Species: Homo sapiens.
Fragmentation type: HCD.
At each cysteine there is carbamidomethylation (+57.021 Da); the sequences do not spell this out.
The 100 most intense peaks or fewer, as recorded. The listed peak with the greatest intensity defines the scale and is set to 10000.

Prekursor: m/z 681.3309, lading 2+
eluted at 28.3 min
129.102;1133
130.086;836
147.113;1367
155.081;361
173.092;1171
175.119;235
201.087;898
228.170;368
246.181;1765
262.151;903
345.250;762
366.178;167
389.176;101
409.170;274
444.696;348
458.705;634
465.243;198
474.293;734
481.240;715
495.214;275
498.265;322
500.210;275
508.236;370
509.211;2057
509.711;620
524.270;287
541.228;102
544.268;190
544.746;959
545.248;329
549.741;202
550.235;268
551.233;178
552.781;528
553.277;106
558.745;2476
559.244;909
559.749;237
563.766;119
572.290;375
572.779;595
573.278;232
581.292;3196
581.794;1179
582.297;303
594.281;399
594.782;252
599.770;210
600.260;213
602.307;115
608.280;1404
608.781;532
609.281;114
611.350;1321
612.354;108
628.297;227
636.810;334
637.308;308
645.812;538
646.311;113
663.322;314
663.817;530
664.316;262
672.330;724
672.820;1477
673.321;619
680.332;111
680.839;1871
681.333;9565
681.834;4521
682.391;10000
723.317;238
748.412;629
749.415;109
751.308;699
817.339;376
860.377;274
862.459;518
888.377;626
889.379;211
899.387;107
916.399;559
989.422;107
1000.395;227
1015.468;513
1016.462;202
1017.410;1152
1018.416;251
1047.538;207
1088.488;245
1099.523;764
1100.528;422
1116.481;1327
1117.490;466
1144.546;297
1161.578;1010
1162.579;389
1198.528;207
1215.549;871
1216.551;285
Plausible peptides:
  AEGGGQNHHEVVK (99%)
Modified residues: none; Molecular formula: C56H88N20O20; Theoretical neutral mass: 1360.6484 Da; Precursor mass error: -0.8 ppm; Share of listed intensity explained: 70%; Bonds covered: 11 of 12; From protein: Vascular endothelial growth factor A, long form (VEGFA, P15692); Residues: 210-222; Observed mass: 1360.647 Da
Explained peaks: 681.333 -> prec^2+; 681.834 -> prec^2+ isotope; 581.292 -> y11^2+; 558.745 -> b11^2+; 509.211 -> b10^2+; 246.181 -> y2; 672.820 -> prec-NH3^2+; 608.280 -> b12^2+; 147.113 -> y1; 1116.481 -> b11; 611.350 -> y5; 581.794 -> y11^2+ isotope; 173.092 -> a2; 1017.410 -> b10; 129.102 -> y1-H2O; 1161.578 -> y11; 559.244 -> b11^2+ isotope; 201.087 -> b2; 1215.549 -> b12; 130.086 -> y1-NH3; 345.250 -> y3; 474.293 -> y4; 672.330 -> prec-H2O^2+; 751.308 -> b8; 748.412 -> y6; 888.377 -> b9; 509.711 -> b10^2+ isotope; 673.321 -> prec-NH3^2+ isotope; 572.779 -> y11-NH3^2+; 645.812 -> y12^2+; 608.781 -> b12^2+ isotope; 552.781 -> y10^2+; 862.459 -> y7; 1117.490 -> b11 isotope; 1162.579 -> y11 isotope; 572.290 -> y11-H2O^2+; 228.170 -> y2-H2O; 636.810 -> y12-H2O^2+; 637.308 -> y12-H2O^2+ isotope; 582.297 -> y11^2+ 2nd isotope; 1144.546 -> y11-NH3; 524.270 -> y9^2+; 1216.551 -> b12 isotope; 500.210 -> b6; 860.377 -> a9; 550.235 -> b11-NH3^2+; 1018.416 -> b10 isotope; 1088.488 -> a11; 723.317 -> a8; 559.749 -> b11^2+ 2nd isotope; 573.278 -> y11-NH3^2+ isotope; 1000.395 -> b10-NH3; 889.379 -> b9 isotope; 599.770 -> b12-NH3^2+; 1198.528 -> b12-NH3; 1047.538 -> y9; 549.741 -> b11-H2O^2+; 465.243 -> internal HEVV; 544.268 -> y10-NH3^2+; 366.178 -> internal HEV; 609.281 -> b12^2+ 2nd isotope; 646.311 -> y12^2+ isotope; 749.415 -> y6 isotope; 612.354 -> y5 isotope; 989.422 -> a10